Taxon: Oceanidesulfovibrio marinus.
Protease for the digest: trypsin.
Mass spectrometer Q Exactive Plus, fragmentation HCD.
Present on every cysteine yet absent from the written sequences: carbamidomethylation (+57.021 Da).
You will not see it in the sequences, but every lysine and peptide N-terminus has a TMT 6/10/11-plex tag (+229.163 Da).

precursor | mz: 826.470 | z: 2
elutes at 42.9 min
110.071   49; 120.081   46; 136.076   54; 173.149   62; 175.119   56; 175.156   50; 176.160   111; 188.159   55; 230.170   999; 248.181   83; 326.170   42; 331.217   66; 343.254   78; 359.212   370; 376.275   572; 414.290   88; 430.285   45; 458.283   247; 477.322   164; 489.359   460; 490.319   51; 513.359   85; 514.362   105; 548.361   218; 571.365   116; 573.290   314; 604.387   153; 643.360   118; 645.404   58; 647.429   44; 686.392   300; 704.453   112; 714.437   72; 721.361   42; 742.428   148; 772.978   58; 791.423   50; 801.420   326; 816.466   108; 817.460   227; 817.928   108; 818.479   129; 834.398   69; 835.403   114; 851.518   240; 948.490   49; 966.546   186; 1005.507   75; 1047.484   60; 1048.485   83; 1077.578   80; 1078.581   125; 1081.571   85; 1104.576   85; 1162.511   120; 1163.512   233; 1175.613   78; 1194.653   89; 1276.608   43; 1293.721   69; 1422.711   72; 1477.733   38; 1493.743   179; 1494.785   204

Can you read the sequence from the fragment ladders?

The neutral mass calculated from the precursor m/z 826.470 and charge 2+ is 1650.925 Da.

Series: y; read from: C-terminus; start: water plus a proton (19.018):
y1 376.275: +357.257 = K(+229.16)
y2 477.322: +101.047 = T
y3 548.361: +71.039 = A
y4 647.429: +99.068 = V
y5 704.453: +57.024 = G
y6 851.518: +147.065 = F
y7 966.546: +115.028 = D
y8 1081.571: +115.025 = maybe D
y9 1194.653: +113.082 = L/I
y10 1293.721: +99.068 = V
MH+ - last y ion: 358.21 = E with the terminal +229.16

Series: b; read from: N-terminus; start: a proton (1.007):
b1 359.212: +358.205 = E with the terminal +229.16
b2 458.283: +99.071 = V
b3 571.365: +113.082 = L/I
b4 686.392: +115.027 = maybe D
b5 801.420: +115.028 = D
b6 948.490: +147.070 = F
b7 1005.507: +57.017 = G
b8 1104.576: +99.069 = V
b9 1175.613: +71.037 = A
Difference between MH+ less water and the last b ion: 458.31 = possibly K(+229.16) + T

Combined: EVL(115.027 Da)DFGVATK. These steps give only the mass of each gap. Each L may be isoleucine.

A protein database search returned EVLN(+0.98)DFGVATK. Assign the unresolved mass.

115.027: N(+0.98), 115.027 by calculation
The peptide's calculated mass is 1650.923 Da.

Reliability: 99%
Annotated peaks: 230.170 tag ion | 376.275 y1 | 359.212 b1 | 801.420 b5 | 686.392 b4 | 458.283 b2 | 851.518 y6 | 817.460 precursor-H2O++ | 548.361 y3 | 966.546 y7 | 477.322 y2 | 571.365 b3 | 704.453 y5 | 1194.653 y9 | 1081.571 y8 | 1104.576 b8 | 1175.613 b9 | 1005.507 b7 | 1293.721 y10 | 331.217 a1 | 948.490 b6 | 120.081 imm F | 430.285 a2 | 647.429 y4